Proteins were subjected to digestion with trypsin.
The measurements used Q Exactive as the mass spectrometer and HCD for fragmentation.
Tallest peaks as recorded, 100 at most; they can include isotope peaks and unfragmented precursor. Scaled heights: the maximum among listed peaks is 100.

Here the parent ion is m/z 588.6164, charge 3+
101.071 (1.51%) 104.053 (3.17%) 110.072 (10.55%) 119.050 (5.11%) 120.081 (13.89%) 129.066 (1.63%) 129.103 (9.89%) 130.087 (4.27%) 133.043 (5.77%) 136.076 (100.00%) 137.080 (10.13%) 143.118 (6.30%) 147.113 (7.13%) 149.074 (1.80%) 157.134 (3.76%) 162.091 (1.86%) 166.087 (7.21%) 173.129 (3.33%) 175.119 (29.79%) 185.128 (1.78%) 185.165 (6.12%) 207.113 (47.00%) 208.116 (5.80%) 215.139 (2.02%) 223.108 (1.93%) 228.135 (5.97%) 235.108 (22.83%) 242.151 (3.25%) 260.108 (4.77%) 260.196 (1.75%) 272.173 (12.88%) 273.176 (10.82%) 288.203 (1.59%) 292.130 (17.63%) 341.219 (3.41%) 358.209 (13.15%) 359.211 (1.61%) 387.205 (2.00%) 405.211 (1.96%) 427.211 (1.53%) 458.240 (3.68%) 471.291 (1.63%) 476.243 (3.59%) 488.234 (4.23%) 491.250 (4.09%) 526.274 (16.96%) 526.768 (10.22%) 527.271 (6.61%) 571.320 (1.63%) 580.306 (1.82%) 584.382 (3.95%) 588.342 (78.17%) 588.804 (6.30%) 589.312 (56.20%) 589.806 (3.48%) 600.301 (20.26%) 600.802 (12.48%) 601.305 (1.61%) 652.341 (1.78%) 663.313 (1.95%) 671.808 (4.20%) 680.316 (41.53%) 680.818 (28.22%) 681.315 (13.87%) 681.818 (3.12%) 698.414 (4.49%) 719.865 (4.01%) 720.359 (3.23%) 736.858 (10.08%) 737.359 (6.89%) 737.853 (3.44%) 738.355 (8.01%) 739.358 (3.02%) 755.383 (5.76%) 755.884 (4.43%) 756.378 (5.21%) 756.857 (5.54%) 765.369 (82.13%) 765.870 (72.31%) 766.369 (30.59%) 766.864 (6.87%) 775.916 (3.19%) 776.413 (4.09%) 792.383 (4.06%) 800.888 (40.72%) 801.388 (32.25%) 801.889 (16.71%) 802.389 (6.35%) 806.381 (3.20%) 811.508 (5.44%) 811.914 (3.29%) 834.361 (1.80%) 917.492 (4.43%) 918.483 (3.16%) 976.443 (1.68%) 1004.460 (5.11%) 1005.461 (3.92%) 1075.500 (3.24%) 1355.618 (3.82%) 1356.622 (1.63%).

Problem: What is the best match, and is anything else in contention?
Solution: YAGLC(cam)FASRPDVHDR
ID confidence: 99%

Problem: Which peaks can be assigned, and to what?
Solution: 136.08 = imm. Y, 765.37 = y13++, 765.87 = y13++ isotope, 207.11 = a2, 680.32 = y11++, 800.89 = y14++, 801.39 = y14++ isotope, 766.37 = y13++ 2nd isotope, 175.12 = y1, 680.82 = y11++ isotope, 235.11 = b2, 600.30 = y10++, 292.13 = b3, 526.27 = y4, 801.89 = y14++ 2nd isotope, 120.08 = imm. F, 681.32 = y11++ 2nd isotope, 600.80 = y10++ isotope, 110.07 = imm. H, 526.77 = y9++, 137.08 = imm. Y isotope, 736.86 = y12++, 738.36 = y6, 737.36 = y12++ isotope, 527.27 = y9++ isotope, 802.39 = y14++ 3rd isotope, 208.12 = a2 isotope, 133.04 = imm. C(cam), 756.86 = y13-NH3++, 671.81 = y11-NH3++, 491.25 = y8++, 242.15 = int(AGL), 681.82 = y11++ 3rd isotope, 739.36 = y6 isotope, 387.21 = b4-H2O, 405.21 = b4, 129.07 = int(AG), 601.31 = y10++ 2nd isotope, 101.07 = int(AG-CO)

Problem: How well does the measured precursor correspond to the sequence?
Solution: That is an error of +3.6 ppm, since the calculated m/z is 588.6143.

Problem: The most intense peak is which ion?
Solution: The ion imm. Y accounts for m/z 136.076: the immonium ion of tyrosine.